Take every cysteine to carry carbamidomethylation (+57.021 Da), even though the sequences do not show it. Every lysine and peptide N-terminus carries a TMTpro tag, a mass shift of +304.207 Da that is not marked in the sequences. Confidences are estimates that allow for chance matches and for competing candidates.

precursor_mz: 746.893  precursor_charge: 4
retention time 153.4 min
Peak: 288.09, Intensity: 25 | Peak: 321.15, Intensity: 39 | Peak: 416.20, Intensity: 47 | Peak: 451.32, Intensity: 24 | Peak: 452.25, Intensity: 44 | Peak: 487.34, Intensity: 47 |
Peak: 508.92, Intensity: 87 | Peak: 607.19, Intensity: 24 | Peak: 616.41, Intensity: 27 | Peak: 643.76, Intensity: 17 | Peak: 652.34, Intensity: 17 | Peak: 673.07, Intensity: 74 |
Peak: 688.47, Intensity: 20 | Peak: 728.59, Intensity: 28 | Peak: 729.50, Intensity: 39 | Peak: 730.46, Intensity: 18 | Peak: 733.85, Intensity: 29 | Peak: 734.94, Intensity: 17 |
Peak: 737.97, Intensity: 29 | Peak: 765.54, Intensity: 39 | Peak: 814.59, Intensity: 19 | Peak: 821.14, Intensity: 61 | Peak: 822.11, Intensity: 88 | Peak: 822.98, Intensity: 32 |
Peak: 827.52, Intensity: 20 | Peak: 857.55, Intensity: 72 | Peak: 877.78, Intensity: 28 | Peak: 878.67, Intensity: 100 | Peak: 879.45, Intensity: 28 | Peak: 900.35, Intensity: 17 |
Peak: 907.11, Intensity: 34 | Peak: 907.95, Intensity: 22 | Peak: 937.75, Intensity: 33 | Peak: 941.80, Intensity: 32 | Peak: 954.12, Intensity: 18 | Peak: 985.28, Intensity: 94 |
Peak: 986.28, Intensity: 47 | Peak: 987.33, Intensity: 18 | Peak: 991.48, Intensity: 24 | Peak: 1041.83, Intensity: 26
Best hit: YCM[Oxidation]QLSQIQGLIGSVEEQLAQLR, 0.99
PTMs: oxidation on M3 | Formula: C122[13C]7H215N33[15N]2O41S2 | Monoisotopic mass: 2983.5432 Da | Intensity explained: 47% | Precursor neutral mass: 2983.543 Da | Stretches of unproven order: Y1-Q4, Q9-L11, S14-E16, E17-L19, L22-R23
Peaks accounted for:
* 288.09 = y2 +LR
* 416.20 = y3 +Q
* 487.34 = y4 +A
* 857.55 = y7 +EQL
* 821.14 = y15²⁺
* 877.78 = y16²⁺ +I
* 941.80 = y17²⁺ +Q
* 985.28 = y18²⁺ +S
* 1041.83 = y19²⁺ +L
* 616.41 = b7²⁺
* 822.11 = b11²⁺
* 878.67 = b12²⁺ +I
* 907.11 = b13²⁺ +G
* 728.59 = y6 or y13²⁺

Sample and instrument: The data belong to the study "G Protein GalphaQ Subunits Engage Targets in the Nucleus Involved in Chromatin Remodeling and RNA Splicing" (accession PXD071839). Species: Homo sapiens. The protease used was trypsin. Instrument used: Orbitrap Fusion. Fragmentation used: CID. Fragments were measured at unit resolution, so match them within 0.5 m/z.